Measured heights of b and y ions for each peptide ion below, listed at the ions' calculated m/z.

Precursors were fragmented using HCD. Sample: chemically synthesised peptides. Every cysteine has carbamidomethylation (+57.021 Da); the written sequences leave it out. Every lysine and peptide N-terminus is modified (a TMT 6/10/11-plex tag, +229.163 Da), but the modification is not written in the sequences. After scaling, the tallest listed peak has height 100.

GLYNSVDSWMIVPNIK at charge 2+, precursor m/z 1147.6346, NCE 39
287.192 (13) [b1]
376.276 (33) [y1]
400.276 (19) [b2]
489.360 (14) [y2]
563.339 (14) [b3]
603.403 (4) [y3]
677.382 (16) [b4]
700.456 (100) [y4]
764.414 (13) [b5]
799.524 (15) [y5]
863.482 (7) [b6]
912.608 (3) [y6]
978.509 (24) [b7]
1043.648 (3) [y7]
1065.541 (13) [b8]
1251.621 (8) [b9]
1316.760 (1) [y9]
1382.661 (11) [b10]
1495.745 (6) [b11]
1594.814 (3) [b12]

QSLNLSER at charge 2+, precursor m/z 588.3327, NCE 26
175.119 (100) [y1]
304.162 (6) [y2]
358.229 (43) [b1]
391.194 (5) [y3]
445.261 (13) [b2]
558.345 (14) [b3]
618.321 (10) [y5]
672.388 (29) [b4]
731.405 (8) [y6]
785.472 (37) [b5]
818.437 (44) [y7]
872.504 (26) [b6]
1001.547 (69) [b7]

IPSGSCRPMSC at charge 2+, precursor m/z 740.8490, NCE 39
179.048 (6) [y1]
266.081 (11) [y2]
343.254 (67) [b1]
494.174 (9) [y4]
494.266 (8) [b7^2+]
569.726 (4) [y10^2+]
584.361 (3) [b4]
671.393 (5) [b5]
810.306 (3) [y6]
831.423 (3) [b6]
954.359 (4) [y8]
1041.391 (9) [y9]
1138.444 (100) [y10]

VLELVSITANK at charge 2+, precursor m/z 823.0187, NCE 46
329.239 (76) [b1]
376.276 (24) [y1]
442.323 (40) [b2]
490.319 (15) [y2]
561.356 (13) [y3]
571.365 (100) [b3]
662.403 (14) [y4]
684.449 (38) [b4]
775.488 (3) [y5]
783.518 (15) [b5]
862.520 (7) [y6]
870.550 (9) [b6]
961.588 (2) [y7]

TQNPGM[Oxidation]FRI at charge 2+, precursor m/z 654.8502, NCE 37
288.203 (11) [y2]
331.218 (37) [b1]
435.271 (16) [y3]
459.276 (32) [b2]
573.319 (100) [b3]
589.303 (16) [b8^2+]
727.394 (26) [b5]
736.381 (5) [y6]
874.429 (5) [b6]

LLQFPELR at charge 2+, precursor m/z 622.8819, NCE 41
175.119 (65) [y1]
288.203 (97) [y2]
343.254 (57) [b1]
456.338 (49) [b2]
514.298 (20) [y4]
584.397 (100) [b3]
661.367 (15) [y5]
731.465 (57) [b4]
789.425 (15) [y6]
828.518 (3) [b5]
902.509 (34) [y7]
957.561 (24) [b6]

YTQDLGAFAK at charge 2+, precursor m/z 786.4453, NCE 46
376.276 (44) [y1]
393.234 (79) [b1]
447.313 (31) [y2]
494.281 (31) [b2]
594.381 (19) [y3]
622.340 (18) [b3]
722.440 (11) [y5]
737.367 (100) [b4]
835.524 (5) [y6]
850.451 (11) [b5]
907.472 (24) [b6]
978.509 (6) [b7]
1125.578 (1) [b8]